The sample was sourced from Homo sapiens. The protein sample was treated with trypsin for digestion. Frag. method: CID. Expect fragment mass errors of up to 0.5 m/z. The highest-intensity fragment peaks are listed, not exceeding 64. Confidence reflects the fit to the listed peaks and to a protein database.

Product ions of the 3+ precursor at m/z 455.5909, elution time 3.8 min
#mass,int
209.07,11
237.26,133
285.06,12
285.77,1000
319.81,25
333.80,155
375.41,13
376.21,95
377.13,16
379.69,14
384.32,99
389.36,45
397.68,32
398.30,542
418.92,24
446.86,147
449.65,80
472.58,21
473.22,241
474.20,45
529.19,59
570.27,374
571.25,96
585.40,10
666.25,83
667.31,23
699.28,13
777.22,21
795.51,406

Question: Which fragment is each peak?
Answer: 376.21 y1; 473.22 y2; 237.26 y2^2+; 570.27 y3; 285.77 y3^2+; 699.28 y4; 418.92 y5^2+; 529.19 b3; 666.25 b4; 333.80 b4^2+; 398.30 b5^2+; 446.86 b6^2+; 777.22 b5-H2O; 389.36 b5-H2O^2+; 449.65 p-H2O^3+; 377.13 y1 M+1; 474.20 y2 M+1; 571.25 y3 M+1; 667.31 b4 M+1

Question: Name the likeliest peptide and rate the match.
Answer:
1) (+229.16)-PSDHEPPK(+229.16) - 99%